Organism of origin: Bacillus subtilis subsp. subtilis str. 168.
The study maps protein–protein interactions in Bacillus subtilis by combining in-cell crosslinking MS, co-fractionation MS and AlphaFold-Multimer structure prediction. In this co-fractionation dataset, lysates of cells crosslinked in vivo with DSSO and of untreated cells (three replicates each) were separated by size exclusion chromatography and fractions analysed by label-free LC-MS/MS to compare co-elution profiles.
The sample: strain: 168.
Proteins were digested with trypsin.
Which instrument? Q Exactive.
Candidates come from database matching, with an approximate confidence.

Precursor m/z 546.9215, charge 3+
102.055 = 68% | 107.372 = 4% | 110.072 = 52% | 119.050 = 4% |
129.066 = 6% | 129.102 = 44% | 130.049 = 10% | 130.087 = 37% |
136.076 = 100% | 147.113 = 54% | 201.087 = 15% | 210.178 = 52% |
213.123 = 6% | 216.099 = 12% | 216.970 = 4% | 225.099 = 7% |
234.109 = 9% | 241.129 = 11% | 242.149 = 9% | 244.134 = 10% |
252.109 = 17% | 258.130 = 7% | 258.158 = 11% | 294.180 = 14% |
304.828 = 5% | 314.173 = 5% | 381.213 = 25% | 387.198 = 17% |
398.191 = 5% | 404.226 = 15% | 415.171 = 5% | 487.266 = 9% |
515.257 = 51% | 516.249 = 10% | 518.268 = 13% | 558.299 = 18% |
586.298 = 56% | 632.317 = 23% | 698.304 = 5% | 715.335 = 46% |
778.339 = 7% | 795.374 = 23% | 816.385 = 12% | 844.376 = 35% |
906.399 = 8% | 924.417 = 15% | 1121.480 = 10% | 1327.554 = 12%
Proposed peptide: TREQAEEYNHSFK (99%)
Modifications: none | Elemental formula: C70H103N21O25 | Share of listed intensity explained: 83% | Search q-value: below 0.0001
Marked peaks: 102.055: Imm-E; 110.072: Imm-H; 129.102: y1-H2O; 130.087: y1-NH3; 136.076: Imm-Y; 147.113: y1; 201.087: AE internal; 225.099: HS internal; 241.129: b2-NH3; 252.109: NH internal; 258.130: b4 2+; 258.158: b2; 294.180: y2; 381.213: y3; 387.198: b3; 398.191: y6 2+; 415.171: YNH internal; 515.257: b4; 518.268: y4; 558.299: a5; 586.298: b5; 632.317: y5; 698.304: b6-NH3; 715.335: b6; 778.339: y6-NH3; 795.374: y6; 816.385: a7; 844.376: b7; 906.399: y7-H2O; 924.417: y7; 1121.480: b9; 1327.554: b11-H2O